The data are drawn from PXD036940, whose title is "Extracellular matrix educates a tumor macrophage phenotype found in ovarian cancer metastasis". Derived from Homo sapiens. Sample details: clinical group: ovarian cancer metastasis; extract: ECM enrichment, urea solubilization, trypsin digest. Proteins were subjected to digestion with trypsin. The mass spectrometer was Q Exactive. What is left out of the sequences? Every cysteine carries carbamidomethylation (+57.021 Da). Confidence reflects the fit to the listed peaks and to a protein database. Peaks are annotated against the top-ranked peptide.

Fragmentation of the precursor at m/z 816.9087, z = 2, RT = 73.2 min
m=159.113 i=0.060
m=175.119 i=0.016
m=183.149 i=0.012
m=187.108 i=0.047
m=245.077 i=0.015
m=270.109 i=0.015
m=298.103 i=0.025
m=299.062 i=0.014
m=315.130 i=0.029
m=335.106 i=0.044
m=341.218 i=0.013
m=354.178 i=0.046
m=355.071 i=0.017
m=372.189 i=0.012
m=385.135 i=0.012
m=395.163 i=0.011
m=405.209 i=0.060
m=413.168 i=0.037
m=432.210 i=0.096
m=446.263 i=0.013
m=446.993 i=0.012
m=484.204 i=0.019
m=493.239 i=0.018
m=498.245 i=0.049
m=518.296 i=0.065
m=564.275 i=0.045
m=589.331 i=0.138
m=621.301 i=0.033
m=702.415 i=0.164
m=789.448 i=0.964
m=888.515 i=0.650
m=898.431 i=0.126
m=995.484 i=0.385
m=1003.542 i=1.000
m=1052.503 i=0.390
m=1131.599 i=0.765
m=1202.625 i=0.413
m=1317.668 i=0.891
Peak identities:
- 175.119: y1 +R
- 405.209: y3 +TQ[+0.9840]
- 518.296: y4 +L
- 589.331: y5 +A
- 702.415: y6 +L
- 789.448: y7 +S
- 888.515: y8 +V
- 1003.542: y9 +D
- 1131.599: y10 +Q
- 1317.668: y12 +DA
- 187.108: b2 +SV
- 413.168: b4-H2O
- 484.204: b5-H2O
- 159.113: a2
- 245.077: ED internal
- 315.130: DAQ internal
Leading candidate: SVEDAQDVSLALTQ[+0.9840]R (prob. 95%)
PTMs: deamidation on Q14
Theoretical neutral mass: 1631.8002 Da
Backbone bonds with an ion: 11 of 14
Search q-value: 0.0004
Source protein: Collagen alpha-3(VI) chain (COL6A3, P12111)
Observed mass: 1631.803 Da
Residues the ladder does not order: S1-V2, D4-A5, T13-Q14